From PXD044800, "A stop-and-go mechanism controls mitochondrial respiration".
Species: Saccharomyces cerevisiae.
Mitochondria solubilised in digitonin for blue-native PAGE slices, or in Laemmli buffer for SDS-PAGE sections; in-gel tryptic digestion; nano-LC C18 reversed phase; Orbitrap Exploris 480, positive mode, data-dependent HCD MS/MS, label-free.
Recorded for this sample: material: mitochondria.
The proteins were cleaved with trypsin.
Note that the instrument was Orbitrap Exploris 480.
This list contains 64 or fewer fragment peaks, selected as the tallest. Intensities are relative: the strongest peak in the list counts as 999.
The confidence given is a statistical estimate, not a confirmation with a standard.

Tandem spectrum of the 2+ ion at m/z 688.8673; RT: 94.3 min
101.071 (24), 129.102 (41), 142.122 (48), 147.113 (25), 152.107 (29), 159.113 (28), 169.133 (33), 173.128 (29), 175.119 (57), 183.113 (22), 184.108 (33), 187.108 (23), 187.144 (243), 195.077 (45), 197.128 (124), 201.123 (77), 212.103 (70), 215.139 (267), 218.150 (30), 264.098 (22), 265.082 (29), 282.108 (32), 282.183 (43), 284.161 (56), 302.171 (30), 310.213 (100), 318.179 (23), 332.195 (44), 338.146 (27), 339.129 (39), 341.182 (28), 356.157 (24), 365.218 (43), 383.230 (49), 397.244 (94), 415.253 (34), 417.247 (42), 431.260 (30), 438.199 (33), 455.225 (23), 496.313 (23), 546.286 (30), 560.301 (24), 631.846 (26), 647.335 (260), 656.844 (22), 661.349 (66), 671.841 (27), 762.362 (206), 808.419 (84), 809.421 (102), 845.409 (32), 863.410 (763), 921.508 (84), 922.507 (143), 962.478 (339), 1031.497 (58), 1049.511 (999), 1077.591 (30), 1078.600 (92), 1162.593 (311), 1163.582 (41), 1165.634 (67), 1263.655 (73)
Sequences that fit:
1) LTISVTDTEVE(+14.02)R [fairly confident]
Modified residues: methylation on E11
Monoisotopic mass: 1375.7195 Da
Matched intensity: 71%
From protein: Cytochrome b-c1 complex subunit 1, mitochondrial (COR1, P07256)
Location: 354-365
Order not fixed by the main ion series: L1-T2
Marked peaks: 1049.511: y9; 863.410: y7; 962.478: y8; 1162.593: y10; 215.139: b2; 647.335: y5; 187.144: a2; 762.362: y6; 197.128: b2-H2O; 310.213: b3-H2O; 397.244: b4-H2O; 201.123: int IS; 1031.497: y9-H2O; 175.119: y1; 284.161: int TIS-H2O; 417.247: y3; 415.253: b4; 546.286: y4; 302.171: int TIS; 173.128: int IS-CO; 159.113: int SV-CO; 496.313: b5-H2O; 318.179: y2; 187.108: int SV; 183.113: int IS-H2O